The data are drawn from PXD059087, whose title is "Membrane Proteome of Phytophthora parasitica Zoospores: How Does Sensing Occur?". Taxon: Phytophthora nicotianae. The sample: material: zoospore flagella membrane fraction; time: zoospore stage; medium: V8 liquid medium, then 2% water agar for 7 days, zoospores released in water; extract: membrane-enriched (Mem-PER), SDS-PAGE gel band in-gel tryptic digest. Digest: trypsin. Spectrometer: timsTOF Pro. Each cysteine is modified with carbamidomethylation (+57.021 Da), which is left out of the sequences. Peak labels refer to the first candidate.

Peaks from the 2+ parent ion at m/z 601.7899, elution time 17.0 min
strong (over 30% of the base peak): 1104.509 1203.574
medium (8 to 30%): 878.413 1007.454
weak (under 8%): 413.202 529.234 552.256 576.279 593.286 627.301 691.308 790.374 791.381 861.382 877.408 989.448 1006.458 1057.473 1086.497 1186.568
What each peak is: 576.279 y4 | 691.308 y5 | 790.374 y6 | 877.408 y7 | 1006.458 y8 | 552.256 y9^2 | 413.202 b4 | 627.301 b6
Suggested sequence: VPESVDWQDK
Confidence: 90%
Modifications: none
Mass error: +3.1 ppm
Intensity explained: 10%
Stretches of unproven order: W7-K10